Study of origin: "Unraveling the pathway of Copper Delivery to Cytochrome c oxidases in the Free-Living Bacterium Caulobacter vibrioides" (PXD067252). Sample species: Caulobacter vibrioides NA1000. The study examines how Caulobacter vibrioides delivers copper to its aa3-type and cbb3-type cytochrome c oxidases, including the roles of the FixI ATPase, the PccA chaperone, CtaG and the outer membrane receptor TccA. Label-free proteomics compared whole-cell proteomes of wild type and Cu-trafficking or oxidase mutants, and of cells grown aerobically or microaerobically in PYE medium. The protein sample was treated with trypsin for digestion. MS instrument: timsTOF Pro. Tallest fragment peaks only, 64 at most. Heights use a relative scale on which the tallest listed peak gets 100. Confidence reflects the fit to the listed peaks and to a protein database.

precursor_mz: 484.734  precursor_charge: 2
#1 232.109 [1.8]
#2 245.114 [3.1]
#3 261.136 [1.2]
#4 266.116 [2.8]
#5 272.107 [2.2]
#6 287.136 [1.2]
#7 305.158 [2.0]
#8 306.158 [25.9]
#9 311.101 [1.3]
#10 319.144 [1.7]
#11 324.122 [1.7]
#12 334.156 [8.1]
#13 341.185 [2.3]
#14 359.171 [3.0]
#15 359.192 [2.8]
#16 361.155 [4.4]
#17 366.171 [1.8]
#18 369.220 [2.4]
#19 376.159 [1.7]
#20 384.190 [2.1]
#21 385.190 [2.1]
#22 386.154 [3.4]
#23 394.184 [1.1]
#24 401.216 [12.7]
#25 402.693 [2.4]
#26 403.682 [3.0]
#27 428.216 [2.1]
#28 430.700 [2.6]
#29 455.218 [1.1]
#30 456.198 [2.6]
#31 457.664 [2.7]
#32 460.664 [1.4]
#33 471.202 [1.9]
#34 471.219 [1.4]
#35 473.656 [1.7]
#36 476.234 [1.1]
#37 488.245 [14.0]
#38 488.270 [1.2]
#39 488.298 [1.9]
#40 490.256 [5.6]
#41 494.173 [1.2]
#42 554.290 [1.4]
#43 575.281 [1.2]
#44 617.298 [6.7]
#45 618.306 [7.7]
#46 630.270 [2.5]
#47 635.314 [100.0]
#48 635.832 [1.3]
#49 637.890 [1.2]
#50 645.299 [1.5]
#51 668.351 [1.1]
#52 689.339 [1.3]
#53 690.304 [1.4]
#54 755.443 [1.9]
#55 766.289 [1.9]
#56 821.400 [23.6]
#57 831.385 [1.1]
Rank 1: FWFSPER (prob. 0.98)
Modifications: none; Formula: C48H61N11O11; Monoisotopic mass: 967.4552 Da; Share of listed intensity explained: 67%; Bonds covered: 4 of 6; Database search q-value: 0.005; Organism: Caulobacter vibrioides; Observed mass: 967.453 Da; Peptide ends: one end was not made by the enzyme; Residues the ladder does not order: P5-R7
Marked peaks: 287.136 = y2-NH3, 306.158 = a2, 334.156 = b2, 384.190 = y3-NH3, 401.216 = y3, 402.693 = y6-NH3(2+), 471.219 = y4-NH3, 488.245 = y4, 617.298 = y5-H2O, 635.314 = y5, 821.400 = y6